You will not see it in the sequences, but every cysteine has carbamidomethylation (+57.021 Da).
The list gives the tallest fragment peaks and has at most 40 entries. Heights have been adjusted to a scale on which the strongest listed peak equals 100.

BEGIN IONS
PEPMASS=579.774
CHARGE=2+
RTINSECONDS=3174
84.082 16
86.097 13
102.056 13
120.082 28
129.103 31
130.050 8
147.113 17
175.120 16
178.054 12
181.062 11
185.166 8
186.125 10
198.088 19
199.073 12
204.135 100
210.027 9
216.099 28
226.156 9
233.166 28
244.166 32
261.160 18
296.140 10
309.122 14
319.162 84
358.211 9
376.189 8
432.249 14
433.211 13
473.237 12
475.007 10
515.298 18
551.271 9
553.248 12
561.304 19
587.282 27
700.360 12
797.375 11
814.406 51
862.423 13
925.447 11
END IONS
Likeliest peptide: [Acetyl]-SSQNLNDNPK
Confidence in the match: confident
Mods: acetylation on the N-terminus
Elemental formula: C46H75N15O20
Intensity explained: 36%
Protein match: Protein SLF1 (SLF1, Q12034)
Residues the ladder does not order: S2-Q3
What each peak is: 84.082 = imm. K-NH3; 86.097 = imm. L/I; 102.056 = a1+; 129.103 = y1-H2O+; 130.050 = b1+; 147.113 = y1+; 199.073 = b2-H2O+; 226.156 = y2-H2O+; 244.166 = y2+; 358.211 = y3+; 473.237 = y4+; 587.282 = y5+; 700.360 = y6+; 797.375 = y7-NH3+; 814.406 = y7+; 925.447 = y8-NH3+

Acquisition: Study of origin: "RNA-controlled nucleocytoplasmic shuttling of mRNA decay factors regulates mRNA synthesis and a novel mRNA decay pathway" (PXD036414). Sampled organism(s): Saccharomyces cerevisiae. FLAG-tagged Xrn1 interactome affinity purified from yeast, separated by SDS-PAGE, in-gel trypsin digestion, LC-MS/MS on Q Exactive. Recorded for this sample: treatment: anti-FLAG pull-down (bait Xrn1-FLAG); extract: SDS-PAGE in-gel tryptic digest. The protein sample was treated with trypsin for digestion. For these measurements the instrument was Q Exactive and fragmentation was done by HCD.